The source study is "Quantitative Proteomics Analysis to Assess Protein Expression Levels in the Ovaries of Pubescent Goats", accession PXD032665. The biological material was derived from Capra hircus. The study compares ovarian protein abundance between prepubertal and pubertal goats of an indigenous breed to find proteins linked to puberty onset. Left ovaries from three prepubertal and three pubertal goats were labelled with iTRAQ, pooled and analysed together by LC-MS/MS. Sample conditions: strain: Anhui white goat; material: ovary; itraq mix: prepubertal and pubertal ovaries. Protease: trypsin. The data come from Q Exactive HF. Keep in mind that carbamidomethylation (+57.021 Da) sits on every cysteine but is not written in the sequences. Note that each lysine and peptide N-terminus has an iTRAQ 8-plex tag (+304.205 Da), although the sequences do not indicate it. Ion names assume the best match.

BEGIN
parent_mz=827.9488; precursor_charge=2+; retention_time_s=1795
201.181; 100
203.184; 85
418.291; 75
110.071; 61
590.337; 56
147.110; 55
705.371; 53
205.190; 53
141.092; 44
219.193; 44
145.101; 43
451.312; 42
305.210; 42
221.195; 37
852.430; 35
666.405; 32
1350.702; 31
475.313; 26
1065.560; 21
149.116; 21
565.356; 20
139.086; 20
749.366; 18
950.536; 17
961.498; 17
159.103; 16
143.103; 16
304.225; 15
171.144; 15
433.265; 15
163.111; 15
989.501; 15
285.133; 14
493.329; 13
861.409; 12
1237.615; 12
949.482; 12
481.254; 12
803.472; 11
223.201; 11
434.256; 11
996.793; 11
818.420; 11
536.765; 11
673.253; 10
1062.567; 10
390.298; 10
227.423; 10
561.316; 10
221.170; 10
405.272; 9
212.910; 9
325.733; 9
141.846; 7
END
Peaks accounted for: 451.312 = y1 +K; 565.356 = y2 +N; 666.405 = y3 +T; 803.472 = y4 +H; 950.536 = y5 +F; 1065.560 = y6 +D; 1237.615 = y8 +GN[Deamidated]; 418.291 = b1 +L; 475.313 = b2 +G; 590.337 = b3 +N[Deamidated]; 705.371 = b4 +D; 852.430 = b5 +F; 989.501 = b6 +H; 536.765 = b7-H2O 2+; 390.298 = a1; 961.498 = a6; 110.071 = Imm-H; 305.210 = whole tag
Rank 1: LGN[Deamidated]DFHTNK, 99%
Error: -6.4 ppm
Explained intensity: 40%
Observed mass: 1653.883 Da